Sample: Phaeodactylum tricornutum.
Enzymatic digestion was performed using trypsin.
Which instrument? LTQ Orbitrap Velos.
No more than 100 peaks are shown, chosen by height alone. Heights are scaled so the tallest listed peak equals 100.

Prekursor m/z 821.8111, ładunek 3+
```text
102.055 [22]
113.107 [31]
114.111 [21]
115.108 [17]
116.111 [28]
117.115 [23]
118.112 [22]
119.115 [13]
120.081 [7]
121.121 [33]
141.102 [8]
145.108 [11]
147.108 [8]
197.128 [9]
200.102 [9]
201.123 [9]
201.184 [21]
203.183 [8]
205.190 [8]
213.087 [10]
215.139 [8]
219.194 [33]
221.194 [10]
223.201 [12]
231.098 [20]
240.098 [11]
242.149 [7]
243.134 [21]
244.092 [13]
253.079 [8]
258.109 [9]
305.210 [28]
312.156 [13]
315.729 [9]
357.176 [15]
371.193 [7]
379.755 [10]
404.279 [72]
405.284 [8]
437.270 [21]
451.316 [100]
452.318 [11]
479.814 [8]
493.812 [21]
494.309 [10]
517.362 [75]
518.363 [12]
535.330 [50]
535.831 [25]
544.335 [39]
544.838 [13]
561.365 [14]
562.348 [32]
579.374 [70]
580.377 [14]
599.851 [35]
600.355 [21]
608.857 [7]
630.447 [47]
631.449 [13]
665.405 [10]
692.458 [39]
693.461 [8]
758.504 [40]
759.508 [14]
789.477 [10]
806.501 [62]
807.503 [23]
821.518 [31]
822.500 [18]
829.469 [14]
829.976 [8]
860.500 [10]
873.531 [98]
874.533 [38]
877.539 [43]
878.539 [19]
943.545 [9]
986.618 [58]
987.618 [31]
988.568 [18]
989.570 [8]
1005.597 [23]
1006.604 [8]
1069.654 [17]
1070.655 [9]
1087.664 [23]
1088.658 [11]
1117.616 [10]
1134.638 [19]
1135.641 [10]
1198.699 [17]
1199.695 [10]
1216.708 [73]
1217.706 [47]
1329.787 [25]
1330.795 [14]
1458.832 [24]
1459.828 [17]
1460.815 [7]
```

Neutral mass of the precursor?
A neutral mass of 2462.411 Da follows from (m/z − 1.00728) × 3.

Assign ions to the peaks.
451.316 (y1), 873.531 (b5), 517.362 (b2), 1216.708 (b8), 404.279 (b1), 579.374 (y2), 806.501 (y4), 986.618 (b6), 1217.706 (b8 M+1), 630.447 (b3), 877.539 (y5), 758.504 (b4), 692.458 (y3), 874.533 (b5 M+1), 121.121 (tag reporter), 562.348 (y2-NH3), 987.618 (b6 M+1), 113.107 (tag reporter), 116.111 (tag reporter), 305.210 (intact tag), 1329.787 (b9), 1458.832 (b10), 1005.597 (y6), 117.115 (tag reporter), 1087.664 (b7), 807.503 (y4 M+1), 118.112 (tag reporter), 102.055 (immonium E), 114.111 (tag reporter), 243.134 (int EL), 231.098 (int TE), 1134.638 (y7), 878.539 (y5 M+1), 988.568 (y6-NH3), 1069.654 (b7-H2O), 1198.699 (b8-H2O), 115.108 (tag reporter), 1459.828 (b10 M+1), 357.176 (int LQD), 1330.795 (b9 M+1), 580.377 (y2 M+1), 561.365 (y2-H2O), 759.508 (b4 M+1), 244.092 (int QD), 631.449 (b3 M+1), 119.115 (tag reporter), 518.363 (b2 M+1), 452.318 (y1 M+1), 1088.658 (b7 M+1), 240.098 (int EQ-H2O), 1117.616 (y7-NH3), 1135.641 (y7 M+1), 789.477 (y4-NH3), 1199.695 (b8-H2O M+1), 213.087 (int TE-H2O), 197.128 (int IT-H2O), 200.102 (int QA), 1070.655 (b7-H2O M+1), 258.109 (int EQ), 1006.604 (y6 M+1), 405.284 (b1 M+1), 215.139 (int IT), 989.570 (y6-NH3 M+1), 693.461 (y3 M+1), 242.149 (int LQ), 371.193 (int LEQ)

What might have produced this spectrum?
1. (+304.21)-VILQDITELEQANLQK(+304.21), probability 0.99

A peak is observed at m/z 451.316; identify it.
The m/z 451.316 peak is y1, meaning the last residue (K), charge 1+.

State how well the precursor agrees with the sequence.
The calculated m/z is 821.8141, so the error is -3.7 ppm.

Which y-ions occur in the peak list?
y1, y2, y3, y4, y5, y6 and y7.